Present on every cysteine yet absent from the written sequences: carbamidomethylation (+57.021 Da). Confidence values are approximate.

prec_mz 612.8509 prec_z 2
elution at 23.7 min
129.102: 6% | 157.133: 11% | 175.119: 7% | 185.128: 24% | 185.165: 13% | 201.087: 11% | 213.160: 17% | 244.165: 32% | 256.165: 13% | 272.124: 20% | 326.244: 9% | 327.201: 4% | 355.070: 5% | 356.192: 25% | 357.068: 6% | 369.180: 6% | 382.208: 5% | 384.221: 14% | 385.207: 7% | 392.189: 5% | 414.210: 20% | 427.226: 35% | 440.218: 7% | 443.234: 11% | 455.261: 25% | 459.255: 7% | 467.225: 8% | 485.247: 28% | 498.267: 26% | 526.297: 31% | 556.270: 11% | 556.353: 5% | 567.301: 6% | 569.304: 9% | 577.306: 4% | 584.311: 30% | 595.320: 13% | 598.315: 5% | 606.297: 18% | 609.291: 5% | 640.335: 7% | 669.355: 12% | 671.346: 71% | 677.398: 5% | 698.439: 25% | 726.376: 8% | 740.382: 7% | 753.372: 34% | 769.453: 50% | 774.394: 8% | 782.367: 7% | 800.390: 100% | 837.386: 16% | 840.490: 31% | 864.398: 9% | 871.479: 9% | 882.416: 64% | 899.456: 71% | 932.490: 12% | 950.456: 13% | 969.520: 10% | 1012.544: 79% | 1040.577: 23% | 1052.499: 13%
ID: LAAEAAAAAAAVPK
Est. probability: 0.98
Alternative assignments: none close
Elemental formula: C54H93N15O17; Calculated mass: 1223.6874 Da; Measured neutral mass: 1223.687 Da
Annotated peaks: y9 = 769.453, y2 = 244.165, y10 = 840.490, b2 = 185.128, y12 = 1040.577, b3 = 256.165, b8 = 669.355, a2 = 157.133, y11 = 969.520, b4 = 385.207, b9 = 740.382, y1-H2O = 129.102, b7 = 598.315, y6 = 556.353
Probably mixed in: LVLVESPTNPR, 2+, precursor 612.85. Ions: y1 = 175.119, b2 = 213.160, b3 = 326.244, y5 = 584.311, y6 = 671.346, y7 = 800.390, y8 = 899.456, y9 = 1012.544

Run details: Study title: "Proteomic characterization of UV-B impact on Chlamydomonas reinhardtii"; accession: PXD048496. Sample source (organism): Chlamydomonas reinhardtii. The sample: material: cells, membrane-enriched pellet; treatment: control (UV-B blocked); time: 16 h; medium: High Salt Medium. Digestion: trypsin. Tandem mass spectra were obtained on Q Exactive HF.